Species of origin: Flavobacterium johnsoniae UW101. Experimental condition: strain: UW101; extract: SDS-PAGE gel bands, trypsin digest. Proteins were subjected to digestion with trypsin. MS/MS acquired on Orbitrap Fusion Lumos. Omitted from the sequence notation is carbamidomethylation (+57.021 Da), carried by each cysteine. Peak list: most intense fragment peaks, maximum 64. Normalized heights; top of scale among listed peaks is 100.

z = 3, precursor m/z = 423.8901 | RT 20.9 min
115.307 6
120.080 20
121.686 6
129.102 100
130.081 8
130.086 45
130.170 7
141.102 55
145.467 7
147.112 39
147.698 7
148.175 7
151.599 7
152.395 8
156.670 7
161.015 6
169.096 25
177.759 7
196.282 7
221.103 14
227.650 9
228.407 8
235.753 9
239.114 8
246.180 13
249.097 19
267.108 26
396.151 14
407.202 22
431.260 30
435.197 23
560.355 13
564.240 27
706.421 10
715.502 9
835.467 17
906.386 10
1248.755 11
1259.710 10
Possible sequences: {"(+26)-AAEHEFKGGAVK": "90%"}
Modified residues: an acetaldehyde adduct on the N-terminus | Monoisotopic mass: 1268.6513 Da | Precursor error: -2.3 ppm | Share of listed intensity explained: 73% | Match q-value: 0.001 | Protein's organism: Flavobacterium johnsoniae | Order taken from the database: A1-A2, E3-H4, F6-K7, G8-A10
Assigned peaks:
m/z 147.112: y1
m/z 246.180: y2
m/z 431.260: y5
m/z 706.421: y7
m/z 835.467: y8
m/z 169.096: b2
m/z 435.197: b4
m/z 564.240: b5
m/z 129.102: y1-H2O
m/z 130.086: y1-NH3
m/z 141.102: a2
m/z 407.202: a4
m/z 239.114: int. EH-CO
m/z 249.097: int. EH-H2O
m/z 267.108: int. EH
m/z 396.151: int. EHE
m/z 120.080: imm(F)